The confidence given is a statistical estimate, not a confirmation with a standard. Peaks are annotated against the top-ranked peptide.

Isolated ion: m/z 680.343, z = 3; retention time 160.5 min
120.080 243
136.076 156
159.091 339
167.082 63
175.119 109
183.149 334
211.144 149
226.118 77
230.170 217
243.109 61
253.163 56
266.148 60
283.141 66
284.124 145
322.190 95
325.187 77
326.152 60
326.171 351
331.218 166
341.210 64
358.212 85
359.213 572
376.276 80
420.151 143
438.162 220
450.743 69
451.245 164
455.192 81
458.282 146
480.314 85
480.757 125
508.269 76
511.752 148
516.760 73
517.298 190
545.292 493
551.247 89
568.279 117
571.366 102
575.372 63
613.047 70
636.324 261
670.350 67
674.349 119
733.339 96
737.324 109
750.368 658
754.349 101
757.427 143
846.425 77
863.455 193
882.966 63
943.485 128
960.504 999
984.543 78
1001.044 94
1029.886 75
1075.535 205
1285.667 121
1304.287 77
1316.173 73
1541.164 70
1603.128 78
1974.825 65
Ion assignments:
175.119  y(1) +R
322.190  y(2) +F
508.269  y(3) +W
636.324  y(5) +GA
750.368  y(6) +N
863.455  y(7) +L
960.504  y(8) +P
480.757  y(8)++
1075.535  y(9) +D
1285.667  y(11) +PL
455.192  b(5)
568.279  b(6) +I
754.349  b(7) +W
733.339  y(6)-NH3
846.425  y(7)-NH3
943.485  y(8)-NH3
438.162  b(5)-NH3
551.247  b(6)-NH3
737.324  b(7)-NH3
674.349  precursor-H2O+++
183.149  internal PL-CO
211.144  internal PL
226.118  internal GPA
243.109  internal NGA
284.124  internal PAD
325.187  internal PLN
326.171  internal PLD
120.080  immonium F
159.091  immonium W
Leading candidate: NGPADIWPLDPLNGAWFR (prob. 99%)
Elemental formula: C96H135N25O25 | Calculated mass: 2038.0061 Da | Explained intensity: 57% | Backbone bonds with an ion: 11 of 17 | Precursor neutral mass: 2038.007 Da | Residues the ladder does not order: N1-D5, P8-L9, G14-A15

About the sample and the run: Source organism: Felis catus. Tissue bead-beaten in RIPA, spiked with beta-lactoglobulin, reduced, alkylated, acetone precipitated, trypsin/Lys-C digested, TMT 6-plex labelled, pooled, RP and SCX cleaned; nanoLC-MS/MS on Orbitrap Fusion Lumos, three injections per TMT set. Sample conditions: material: kidney medulla. Protein digestion was performed with trypsin. Instrument for these spectra: Orbitrap Fusion Lumos.